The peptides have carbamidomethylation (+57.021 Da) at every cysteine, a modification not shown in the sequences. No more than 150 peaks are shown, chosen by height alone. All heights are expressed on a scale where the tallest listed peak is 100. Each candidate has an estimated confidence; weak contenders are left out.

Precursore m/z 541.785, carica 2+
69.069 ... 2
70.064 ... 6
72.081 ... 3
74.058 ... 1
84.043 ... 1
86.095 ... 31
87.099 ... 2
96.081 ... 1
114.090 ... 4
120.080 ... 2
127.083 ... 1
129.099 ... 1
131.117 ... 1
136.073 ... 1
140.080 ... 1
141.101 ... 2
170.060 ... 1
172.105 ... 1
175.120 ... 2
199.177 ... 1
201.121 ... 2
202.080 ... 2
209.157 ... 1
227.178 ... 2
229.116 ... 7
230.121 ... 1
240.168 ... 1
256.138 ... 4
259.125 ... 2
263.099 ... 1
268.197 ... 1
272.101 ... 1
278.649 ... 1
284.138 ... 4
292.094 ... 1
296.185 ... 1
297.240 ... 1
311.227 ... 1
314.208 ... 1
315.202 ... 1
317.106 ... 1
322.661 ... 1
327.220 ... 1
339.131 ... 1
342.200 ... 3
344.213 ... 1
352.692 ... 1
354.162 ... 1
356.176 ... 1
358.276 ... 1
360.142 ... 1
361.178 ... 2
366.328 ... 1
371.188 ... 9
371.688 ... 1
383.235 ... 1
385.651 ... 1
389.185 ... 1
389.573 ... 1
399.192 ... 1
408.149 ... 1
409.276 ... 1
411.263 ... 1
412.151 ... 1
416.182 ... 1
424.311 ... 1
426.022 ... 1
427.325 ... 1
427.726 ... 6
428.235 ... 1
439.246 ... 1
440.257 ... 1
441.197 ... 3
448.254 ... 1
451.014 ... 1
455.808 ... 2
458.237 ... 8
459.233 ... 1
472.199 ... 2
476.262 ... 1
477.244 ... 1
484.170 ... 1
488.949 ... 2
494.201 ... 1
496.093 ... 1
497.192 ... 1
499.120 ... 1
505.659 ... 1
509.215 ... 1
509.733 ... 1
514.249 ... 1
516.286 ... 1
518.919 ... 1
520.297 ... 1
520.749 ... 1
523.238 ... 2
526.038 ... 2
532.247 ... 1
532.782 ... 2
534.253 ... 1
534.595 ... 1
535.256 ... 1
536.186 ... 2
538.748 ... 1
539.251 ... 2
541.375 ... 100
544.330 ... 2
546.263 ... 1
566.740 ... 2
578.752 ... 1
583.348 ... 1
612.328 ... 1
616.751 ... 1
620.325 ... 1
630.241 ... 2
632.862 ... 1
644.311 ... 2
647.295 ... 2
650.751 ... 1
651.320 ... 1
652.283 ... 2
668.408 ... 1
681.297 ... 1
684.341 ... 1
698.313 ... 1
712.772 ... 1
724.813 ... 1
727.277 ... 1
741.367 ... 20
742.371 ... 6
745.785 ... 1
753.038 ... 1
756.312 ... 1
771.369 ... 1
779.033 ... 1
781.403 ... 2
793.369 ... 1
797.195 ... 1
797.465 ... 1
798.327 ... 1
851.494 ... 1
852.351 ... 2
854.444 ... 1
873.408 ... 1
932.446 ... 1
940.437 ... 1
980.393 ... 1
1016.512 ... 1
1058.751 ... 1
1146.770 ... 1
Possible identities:
1) LDIPWPGER: very high
Intensity explained: 34%
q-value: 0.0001
Protein: BNR repeat-containing protein (HFX_0363, I3R1I9)
Order taken from the database: L1-D2, G7-E8
Annotated peaks: 70.064 Imm-P | 84.043 Imm-E-H2O | 86.095 Imm-L/I | 87.099 Imm-L/I iso1 | 175.120 y1+ | 201.121 a2+ | 229.116 b2+ | 230.121 b2+ iso1 | 284.138 internal-PW | 314.208 a3+ | 322.661 y5++ | 342.200 b3+ | 361.178 y3+ | 371.188 y6++ | 371.688 y6++ iso1 | 427.726 y7++ | 439.246 b4+ | 441.197 y4-NH3+ | 458.237 y4+ | 532.782 precursor-H2O++ | 644.311 y5+ | 741.367 y6+ | 742.371 y6+ iso1 | 854.444 y7+

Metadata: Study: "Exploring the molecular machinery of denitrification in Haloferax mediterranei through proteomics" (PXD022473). Organism of origin: Haloferax mediterranei ATCC 33500. Conditions of this sample: strain: R-4 (ATCC 33500); material: membrane fraction (detergent micelles); genotype: wild type; treatment: anaerobic with 50 mM nitrate (denitrifying); time: 6 days anaerobic incubation; medium: 20% salt water with 0.5% yeast extract; extract: Triton X-100 solubilised membrane proteins; method: reversed-phase peptide LC, positive ESI QTOF, Auto MS/MS. Protease: trypsin. Fragmentation was carried out by CID.